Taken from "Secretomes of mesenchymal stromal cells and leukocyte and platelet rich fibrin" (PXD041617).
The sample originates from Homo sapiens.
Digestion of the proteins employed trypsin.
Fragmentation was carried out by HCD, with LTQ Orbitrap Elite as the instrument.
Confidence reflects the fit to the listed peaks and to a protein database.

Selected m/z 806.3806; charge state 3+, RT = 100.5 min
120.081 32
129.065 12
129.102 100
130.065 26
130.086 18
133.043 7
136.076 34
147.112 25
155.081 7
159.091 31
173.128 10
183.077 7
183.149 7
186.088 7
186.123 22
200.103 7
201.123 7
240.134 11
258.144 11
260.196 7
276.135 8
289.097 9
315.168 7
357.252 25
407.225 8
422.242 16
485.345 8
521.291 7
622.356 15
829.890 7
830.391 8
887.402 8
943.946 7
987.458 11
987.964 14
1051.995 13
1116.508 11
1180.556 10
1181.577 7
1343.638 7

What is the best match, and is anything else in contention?
* GKEESLDSDLYAELRC(+57.02)MC(+57.02)IK - 0.99

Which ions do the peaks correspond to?
129.102  y1-H2O
136.076  immonium Y
147.112  y1
186.123  b2
130.086  y1-NH3
987.964  y16++ iso1
1051.995  y17++
1116.508  y18++
987.458  y16++
1180.556  y9
830.391  y13++ iso1
276.135  y4++
887.402  y14++
260.196  y2
315.168  b3
133.043  immonium C(cam)
1343.638  y10
943.946  y15++
829.890  y13++

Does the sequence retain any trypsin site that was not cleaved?
The enzyme failed to cut after K2 and R15, giving a count of 2.

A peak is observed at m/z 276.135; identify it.
m/z 276.135 is y4++: the last 4 residues (MCIK), charge 2+.

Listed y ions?
y1, y2, y4, y9, y10, y13, y14, y15, y16, y17 and y18.